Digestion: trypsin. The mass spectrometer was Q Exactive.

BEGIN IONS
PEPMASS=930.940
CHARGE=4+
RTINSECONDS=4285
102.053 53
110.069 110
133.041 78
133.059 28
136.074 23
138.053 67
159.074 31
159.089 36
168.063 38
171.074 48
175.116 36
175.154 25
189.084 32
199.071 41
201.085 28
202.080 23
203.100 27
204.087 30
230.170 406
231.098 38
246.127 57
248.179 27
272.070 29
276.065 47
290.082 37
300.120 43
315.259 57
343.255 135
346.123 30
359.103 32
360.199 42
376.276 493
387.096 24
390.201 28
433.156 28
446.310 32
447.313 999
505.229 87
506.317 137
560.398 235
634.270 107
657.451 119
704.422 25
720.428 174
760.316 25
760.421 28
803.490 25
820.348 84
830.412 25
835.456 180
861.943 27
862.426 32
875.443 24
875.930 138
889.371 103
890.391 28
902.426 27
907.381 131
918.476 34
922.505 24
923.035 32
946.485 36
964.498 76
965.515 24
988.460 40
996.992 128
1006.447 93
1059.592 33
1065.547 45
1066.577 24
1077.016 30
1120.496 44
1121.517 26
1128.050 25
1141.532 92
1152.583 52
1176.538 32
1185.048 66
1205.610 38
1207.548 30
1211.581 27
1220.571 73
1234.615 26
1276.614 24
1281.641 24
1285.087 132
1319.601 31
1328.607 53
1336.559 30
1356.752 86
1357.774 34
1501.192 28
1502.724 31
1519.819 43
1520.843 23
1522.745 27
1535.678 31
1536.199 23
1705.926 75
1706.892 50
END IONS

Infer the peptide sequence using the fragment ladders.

The precursor m/z of 930.940 at charge 4+ translates to a neutral mass of 3719.731 Da.

y series read C-terminus first; origin at water plus a proton (19.018):
y1 376.276: +357.258 = K(+229.16)
y2 447.313: +71.037 = A
y3 560.398: +113.085 = L/I
y4 720.428: +160.030 = C(+57.02)
y5 835.456: +115.028 = D
y6 964.498: +129.042 = E
y7 1065.547: +101.049 = T
y8 1152.583: +87.036 = S
y9 1281.641: +129.058 = E
Intact peptide (MH+) less the final y ion: 2439.10 = a gap that this step does not resolve

From a start of one proton (1.007), the b ions read from the N-terminal end:
b1 390.201: +389.194 = C(+57.02) with the terminal +229.16
b2 505.229: +115.028 = D
b3 634.270: +129.041 = E
b4 820.348: +186.078 = W
b5 907.381: +87.033 = S
b6 1006.447: +99.066 = V
b7 1120.496: +114.049 = N
b9 1336.559: +216.063 = maybe D + T, or E + S; order not shown

b 1336.559 plus y 1281.641 differs from the neutral mass plus two protons by 1103.55 = a gap that this step does not resolve

These singly charged ions give only part of the sequence: [+229.1629]-C[+57.0215]DEWSVN{216.063}{1103.55}ESTEDC[+57.0215]LAK[+229.1629]. L is written for L/I.

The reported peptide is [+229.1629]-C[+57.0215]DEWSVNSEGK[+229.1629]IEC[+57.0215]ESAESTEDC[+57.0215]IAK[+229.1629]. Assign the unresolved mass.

- SE: calculated 216.075, observed 216.063
- GK[+229.1629]IEC[+57.0215]ESA: calculated 1103.548, observed 1103.55
Calculated mass 3719.721 Da; observed 3719.731 Da.

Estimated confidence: secure, 99%
Assigned peaks:
376.28 y1
447.31 y2
560.40 y3
720.43 y4
835.46 y5
964.50 y6
1065.55 y7
1152.58 y8
1281.64 y9
390.20 b1
505.23 b2
634.27 b3
820.35 b4
907.38 b5
1006.45 b6
1120.50 b7
1336.56 b9
875.93 b11 2+
996.99 b13 2+
1077.02 b14 2+
1141.53 b15 2+
1185.05 b16 2+
1220.57 b17 2+
1285.09 b18 2+
1328.61 b19 2+
946.49 y6-H2O
889.37 b5-H2O
1176.54 b16-NH3 2+
1319.60 b19-H2O 2+
231.10 internal TE
272.07 internal EC[+57.0215]-H2O
276.07 internal DC[+57.0215]
290.08 internal EC[+57.0215]
346.12 internal TED
433.16 internal STED
760.42 internal K[+229.1629]IEC[+57.0215]
159.09 W immonium
230.17 intact tag